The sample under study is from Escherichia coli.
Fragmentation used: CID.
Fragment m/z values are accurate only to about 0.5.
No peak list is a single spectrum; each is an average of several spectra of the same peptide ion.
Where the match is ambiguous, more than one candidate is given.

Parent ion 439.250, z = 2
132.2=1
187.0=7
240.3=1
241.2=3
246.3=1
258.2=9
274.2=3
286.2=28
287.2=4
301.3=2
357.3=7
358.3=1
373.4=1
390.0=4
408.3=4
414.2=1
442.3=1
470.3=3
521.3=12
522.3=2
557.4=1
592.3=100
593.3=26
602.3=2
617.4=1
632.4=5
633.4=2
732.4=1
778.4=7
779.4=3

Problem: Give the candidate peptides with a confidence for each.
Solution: VWALFNK (confidence 99%)

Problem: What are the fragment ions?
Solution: 258.2 = a2, 286.2 = b2, 357.3 = b3, 358.3 = b3 13C, 390.0 = y6++, 408.3 = y3, 470.3 = b4, 521.3 = y4, 522.3 = y4 13C, 592.3 = y5, 593.3 = y5 13C, 617.4 = b5, 778.4 = y6, 779.4 = y6 13C

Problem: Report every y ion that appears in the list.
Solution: y3, y4, y5 and y6.

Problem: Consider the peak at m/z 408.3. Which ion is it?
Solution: Ion y3 is the peak at m/z 408.3: the last 3 residues (FNK), charge 1+.

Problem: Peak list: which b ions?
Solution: b2, b3, b4 and b5.

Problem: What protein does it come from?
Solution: DNA helicase IV (helD, P15038), residues 657 to 663.